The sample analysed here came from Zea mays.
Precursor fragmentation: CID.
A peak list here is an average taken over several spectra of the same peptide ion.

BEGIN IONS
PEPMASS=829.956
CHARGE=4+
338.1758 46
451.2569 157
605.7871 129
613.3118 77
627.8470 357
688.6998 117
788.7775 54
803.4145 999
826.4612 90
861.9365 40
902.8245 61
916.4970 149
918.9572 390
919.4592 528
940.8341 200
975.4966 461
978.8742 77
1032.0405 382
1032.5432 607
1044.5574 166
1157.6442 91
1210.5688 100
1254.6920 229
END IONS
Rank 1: HVTLPGPADTVNVHVAGGNILPLQLPELTTSR, 0.90
Modifications: none; Chemical formula: C147H242N42O45; Matched intensity: 85%
Interpreted peaks: {"b(3)": 338.1758, "b(4)": 451.2569, "y(11)++": 627.8470, "y(7)": 803.4145, "y(15)++": 826.4612, "b(18)++": 861.9365, "y(8)": 916.4970, "b(19)++": 918.9572, "b(19)++ isotope": 919.4592, "b(20)++": 975.4966, "b(21)++": 1032.0405, "b(21)++ isotope": 1032.5432, "y(9)": 1044.5574, "y(10)": 1157.6442, "y(11)": 1254.6920}